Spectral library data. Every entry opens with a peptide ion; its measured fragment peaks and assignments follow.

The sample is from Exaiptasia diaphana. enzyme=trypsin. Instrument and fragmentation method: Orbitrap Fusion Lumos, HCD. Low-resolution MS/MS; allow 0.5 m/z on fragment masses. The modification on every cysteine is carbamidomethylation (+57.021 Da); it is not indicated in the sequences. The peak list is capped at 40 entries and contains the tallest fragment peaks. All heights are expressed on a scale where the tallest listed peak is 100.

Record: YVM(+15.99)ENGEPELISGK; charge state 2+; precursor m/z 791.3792
129.1(34.2) "y(1)-H2O+"
130.0(13.6)
136.1(60.8)
147.1(20.9) "y(1)+"
155.1(13.3)
159.1(14.1)
185.1(12.9)
204.1(19.7) "y(2)+"
227.1(13.9)
235.1(56.0) "a(2)+"
244.1(14.9)
263.1(37.8) "b(2)+"
277.0(21.3)
291.1(61.6) "y(3)+"
340.1(20.1)
404.2(35.3) "y(4)+"
410.1(25.2) "b(3)+"
517.3(20.6) "y(5)+"
528.2(29.0)
546.3(16.0)
627.2(15.8)
628.3(14.4)
651.5(12.9) "y(12)-H2O++"
660.3(13.0) "y(12)++"
743.3(100.0) "y(7)+"
744.4(37.5) "y(7)+ 13C"
759.2(17.2)
773.3(31.0)
782.5(18.7) "parent-H2O++"
783.3(12.6)
872.3(12.8) "y(8)+"
929.4(38.0) "y(9)+"
930.4(16.6) "y(9)+ 13C"
958.4(13.0)
1026.3(12.8)
1043.4(33.8) "y(10)+"
1044.5(22.2) "y(10)+ 13C"
1154.4(17.0) "y(11)-H2O+"
1172.4(27.4) "y(11)+"
1173.5(16.3) "y(11)+ 13C"
Conf.: 99%